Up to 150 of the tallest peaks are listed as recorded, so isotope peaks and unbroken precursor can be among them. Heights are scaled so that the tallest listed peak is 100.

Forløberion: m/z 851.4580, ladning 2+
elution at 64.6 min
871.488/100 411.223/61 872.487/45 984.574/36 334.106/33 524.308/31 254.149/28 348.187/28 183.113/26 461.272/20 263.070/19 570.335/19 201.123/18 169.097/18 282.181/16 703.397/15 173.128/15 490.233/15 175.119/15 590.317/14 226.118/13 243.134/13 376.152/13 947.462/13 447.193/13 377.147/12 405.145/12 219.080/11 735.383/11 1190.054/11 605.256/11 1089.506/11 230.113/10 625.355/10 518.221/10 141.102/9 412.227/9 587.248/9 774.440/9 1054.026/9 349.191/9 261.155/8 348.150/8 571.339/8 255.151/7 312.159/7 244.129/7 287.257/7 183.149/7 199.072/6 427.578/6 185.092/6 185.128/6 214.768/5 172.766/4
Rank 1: ISAAM(+15.99)DIIPALEISNK
Probability correct: 0.99
PTMs: oxidation on M5
Chemical formula: C74H128N18O25S
Intensity explained: 79%
Bonds covered: 11 of 15
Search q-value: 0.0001
Measured neutral mass: 1700.901 Da
Order taken from the database: I1-S2, A3-M5, N15-K16
Ion assignments:
- 261.155: y2 +NK
- 348.187: y3 +S
- 461.272: y4 +I
- 590.317: y5 +E
- 703.397: y6 +L
- 774.440: y7 +A
- 871.488: y8 +P
- 984.574: y9 +I
- 201.123: b2 +IS
- 490.233: b5 +AAM(+15.99)
- 605.256: b6 +D
- 244.129: y2-NH3
- 183.113: b2-H2O
- 254.149: b3-H2O
- 587.248: b6-H2O
- 173.128: a2
- 141.102: internal PA-CO
- 169.097: internal PA
- 185.128: internal AL
- 219.080: internal AM(+15.99)
- 230.113: internal SAA
- 243.134: internal LE
- 263.070: internal M(+15.99)D
- 282.181: internal IPA
- 334.106: internal AM(+15.99)D
- 376.152: internal M(+15.99)DI
- 377.147: internal SAAM(+15.99)
- 405.145: internal AAM(+15.99)D
- 411.223: internal PALE
- 447.193: internal AM(+15.99)DI
- 524.308: internal PALEI
- 255.151: b3-H2O+i
- 349.191: y3+i
- 412.227: internal PALE+i
- 872.487: y8+i

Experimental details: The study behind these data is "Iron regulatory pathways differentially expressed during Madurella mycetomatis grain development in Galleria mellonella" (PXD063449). Taxonomy: Madurella mycetomatis. Sample details: strain: MM55; material: mycelia; treatment: iron limitation; time: 7 days; medium: iron-deplete yeast nitrogen base with glucose and glutamine, pH 6.5; extract: SDS lysate, FASP tryptic digest. Protease for the digest: trypsin. Peptides were fragmented with HCD and the spectra were recorded on Q Exactive.